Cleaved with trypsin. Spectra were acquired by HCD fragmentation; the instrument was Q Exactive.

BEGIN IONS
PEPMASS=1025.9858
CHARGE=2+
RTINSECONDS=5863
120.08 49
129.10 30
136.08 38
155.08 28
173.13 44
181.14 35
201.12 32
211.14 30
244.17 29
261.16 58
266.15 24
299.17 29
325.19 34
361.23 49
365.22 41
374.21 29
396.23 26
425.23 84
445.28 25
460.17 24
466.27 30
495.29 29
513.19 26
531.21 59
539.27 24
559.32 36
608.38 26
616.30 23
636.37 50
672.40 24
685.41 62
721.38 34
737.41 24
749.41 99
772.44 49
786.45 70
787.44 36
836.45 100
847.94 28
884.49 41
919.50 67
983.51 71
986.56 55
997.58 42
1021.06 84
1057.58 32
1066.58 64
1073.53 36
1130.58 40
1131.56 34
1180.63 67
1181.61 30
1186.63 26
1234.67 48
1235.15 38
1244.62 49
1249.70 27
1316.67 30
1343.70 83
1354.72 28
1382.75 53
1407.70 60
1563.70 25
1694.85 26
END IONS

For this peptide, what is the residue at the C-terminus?
The residue is arginine (R).

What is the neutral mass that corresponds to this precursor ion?
2049.957 Da, i.e. (m/z − 1.00728) × 2.

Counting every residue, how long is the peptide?
17 residues long.

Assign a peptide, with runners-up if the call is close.
ATENDIYNFFSPLNPM[+15.9949]R[+6.0201]
Match probability: 0.99

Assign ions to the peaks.
120.08 is Imm-F, 136.08 is Imm-Y, 155.08 is b2-H2O+, 181.14 is y1+, 325.19 is int(PLN), 361.23 is y3-CH4SO+, 425.23 is y3+, 460.17 is int(TEND), 513.19 is b5-H2O+, 531.21 is b5+, 539.27 is y4+, 685.41 is y6-CH4SO+, 749.41 is y6+, 772.44 is y7-CH4SO+, 836.45 is y7+, 983.51 is y8+, 1066.58 is y9-CH4SO+, 1130.58 is y9+, 1180.63 is y10-CH4SO+, 1244.62 is y10+, 1343.70 is y11-CH4SO+, 1407.70 is y11+

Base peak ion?
The peak at m/z 836.45 is assigned to y7+, which represents the last 7 residues (SPLNPMR), charge 1+.